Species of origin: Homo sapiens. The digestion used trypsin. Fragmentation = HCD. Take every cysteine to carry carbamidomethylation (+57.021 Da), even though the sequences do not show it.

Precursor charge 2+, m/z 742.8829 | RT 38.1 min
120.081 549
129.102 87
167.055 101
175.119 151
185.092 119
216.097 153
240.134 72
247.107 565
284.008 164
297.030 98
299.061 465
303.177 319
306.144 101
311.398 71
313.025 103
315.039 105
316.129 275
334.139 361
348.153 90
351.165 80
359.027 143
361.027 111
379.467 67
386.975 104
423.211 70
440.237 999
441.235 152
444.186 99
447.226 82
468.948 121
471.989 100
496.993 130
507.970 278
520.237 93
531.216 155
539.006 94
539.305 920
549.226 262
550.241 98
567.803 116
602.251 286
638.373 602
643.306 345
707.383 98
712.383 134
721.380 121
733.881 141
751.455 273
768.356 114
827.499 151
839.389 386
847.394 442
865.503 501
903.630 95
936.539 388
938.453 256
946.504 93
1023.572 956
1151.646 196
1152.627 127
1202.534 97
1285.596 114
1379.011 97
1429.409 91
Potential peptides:
  (ac)-GFSQSANLVVHQR, probability 99%
PTMs: acetylation on the N-terminus
Chemical formula: C64H101N21O20
Theoretical neutral mass: 1483.7532 Da
Share of listed intensity explained: 61%
Observed mass: 1483.751 Da
Order not shown by the fragments: G1-F2
Annotation:
120.081	immonium F
175.119	y1
216.097	int. SQ
247.107	b2
303.177	y2
306.144	a3
316.129	b3-18
334.139	b3
423.211	y3-17
440.237	y3
444.186	b4-18
531.216	b5-18
539.305	y4
549.226	b5
567.803	y10-17^2+
602.251	b6-18
638.373	y5
733.881	prec-18^2+
751.455	y6
847.394	b8
865.503	y7
936.539	y8
1023.572	y9